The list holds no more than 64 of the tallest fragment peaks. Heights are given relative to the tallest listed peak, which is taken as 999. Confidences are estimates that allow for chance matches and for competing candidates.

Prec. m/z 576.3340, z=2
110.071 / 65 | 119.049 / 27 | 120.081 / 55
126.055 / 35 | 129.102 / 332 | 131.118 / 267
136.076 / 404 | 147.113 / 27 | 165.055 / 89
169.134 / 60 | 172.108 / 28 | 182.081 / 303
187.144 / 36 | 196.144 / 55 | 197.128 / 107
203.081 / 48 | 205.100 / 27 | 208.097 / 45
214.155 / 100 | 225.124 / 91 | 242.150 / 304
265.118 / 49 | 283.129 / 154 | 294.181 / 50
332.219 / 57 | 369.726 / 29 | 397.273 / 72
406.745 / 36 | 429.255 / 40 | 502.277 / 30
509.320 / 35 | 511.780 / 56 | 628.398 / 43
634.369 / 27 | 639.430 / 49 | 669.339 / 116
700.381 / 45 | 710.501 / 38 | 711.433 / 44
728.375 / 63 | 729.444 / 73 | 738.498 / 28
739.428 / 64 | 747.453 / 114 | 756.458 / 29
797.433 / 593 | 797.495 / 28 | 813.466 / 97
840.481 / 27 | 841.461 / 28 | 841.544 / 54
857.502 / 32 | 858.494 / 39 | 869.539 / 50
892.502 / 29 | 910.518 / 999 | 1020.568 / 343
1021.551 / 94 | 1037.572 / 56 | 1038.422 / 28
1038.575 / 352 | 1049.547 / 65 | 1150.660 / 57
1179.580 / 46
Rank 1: IQIKRVMTY
Certainty: 99%
Not ruled out: none
Elemental formula: C52H90N14O13S
Calculated monoisotopic mass: 1150.6533 Da
Explained intensity: 60%
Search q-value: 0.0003
Fragment annotation:
y7: 910.518
y6: 797.433
immonium Y: 136.076
y8: 1038.575
y8-H2O: 1020.568
b2: 242.150
y1: 182.081
y2: 283.129
y5: 669.339
a2: 214.155
y8-NH3: 1021.551
b2-NH3: 225.124
a7: 841.544
b7: 869.539
b5: 639.430
y2-H2O: 265.118
a6: 710.501
y7-H2O: 892.502
b6: 738.498

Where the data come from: Taxonomy: Homo sapiens. Sample details: material: lung tumor tissue; clinical group: non-small cell lung carcinoma; extract: MHC class I immunoprecipitation (W6/32), eluted peptides. The experiment did not involve protease digestion of the sample. Spectra were acquired on orbitrap.